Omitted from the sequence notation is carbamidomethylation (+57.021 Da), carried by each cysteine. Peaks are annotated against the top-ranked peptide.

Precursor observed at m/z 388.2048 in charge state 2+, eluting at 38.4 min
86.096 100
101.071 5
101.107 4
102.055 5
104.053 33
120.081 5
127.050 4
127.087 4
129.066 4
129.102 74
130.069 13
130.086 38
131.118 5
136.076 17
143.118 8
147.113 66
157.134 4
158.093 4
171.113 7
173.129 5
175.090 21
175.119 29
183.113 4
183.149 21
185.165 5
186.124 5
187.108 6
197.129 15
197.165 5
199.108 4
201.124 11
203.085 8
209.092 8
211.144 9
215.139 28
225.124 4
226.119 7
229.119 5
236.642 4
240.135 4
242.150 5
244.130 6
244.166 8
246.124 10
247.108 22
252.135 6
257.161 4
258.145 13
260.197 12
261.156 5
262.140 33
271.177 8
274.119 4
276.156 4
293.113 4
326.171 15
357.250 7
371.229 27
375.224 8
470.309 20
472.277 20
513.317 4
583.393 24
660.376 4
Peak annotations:
- 86.096: imm L/I
- 129.102: y1-H2O
- 147.113: y1
- 130.086: y1-NH3
- 262.140: y2
- 104.053: imm M
- 175.090: a2
- 472.277: y4
- 326.171: internal-PID
- 203.085: b2
- 375.224: y3
- 244.130: y2-H2O
- 236.642: y4^2
- 101.107: imm K
Best candidate: MATPIDK, probability 99%
Modified residues: none | Molecular formula: C33H58N8O11S | Monoisotopic mass: 774.3946 Da | Error: +0.6 ppm | Explained intensity: 49% | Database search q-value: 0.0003 | Taxon: Fusobacterium nucleatum | Observed mass: 774.395 Da | Order not fixed by the main ion series: M1-A2

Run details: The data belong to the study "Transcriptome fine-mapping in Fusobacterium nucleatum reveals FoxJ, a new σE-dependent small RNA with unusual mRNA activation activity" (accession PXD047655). Species sampled: Fusobacterium nucleatum subsp. nucleatum ATCC 23726. Experimental condition: strain: ATCC 23726; material: cells; genome: NZ_CP028109.1. Protease: trypsin. These are HCD spectra acquired on Orbitrap Fusion.